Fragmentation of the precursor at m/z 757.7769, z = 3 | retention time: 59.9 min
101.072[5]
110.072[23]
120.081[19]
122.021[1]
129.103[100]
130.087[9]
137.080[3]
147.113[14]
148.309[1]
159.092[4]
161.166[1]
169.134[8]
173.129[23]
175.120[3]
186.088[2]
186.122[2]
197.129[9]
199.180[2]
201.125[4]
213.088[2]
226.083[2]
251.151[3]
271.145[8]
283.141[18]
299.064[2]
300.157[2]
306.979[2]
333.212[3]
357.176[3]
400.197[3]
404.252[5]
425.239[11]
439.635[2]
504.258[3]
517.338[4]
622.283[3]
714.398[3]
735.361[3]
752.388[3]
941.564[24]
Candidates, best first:
* TVKPGQLNEILHPVIDIASVK, 0.90
PTMs: none | Elemental formula: C103H175N27O30 | Error: +4.0 ppm | Intensity explained: 74% | Bond coverage: 7 of 20 | Precursor neutral mass: 2270.309 Da
Assigned peaks: imm. Q = 101.072, imm. H = 110.072, y(1)-H2O = 129.103, y(1)-NH3 = 130.087, y(1) = 147.113, a(2) = 173.129, b(2) = 201.125, internal-PGQ = 283.141, internal-DIA = 300.157, y(3) = 333.212, internal-LNE = 357.176, y(4) = 404.252, internal-PVID = 425.239, y(5) = 517.338, b(13)²⁺ = 714.398, y(9) = 941.564

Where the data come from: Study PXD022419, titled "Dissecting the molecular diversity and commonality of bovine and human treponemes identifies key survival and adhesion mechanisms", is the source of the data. Experimental condition: material: cell pellet. The protease used was trypsin. The mass spectrometer used for acquisition was Q Exactive.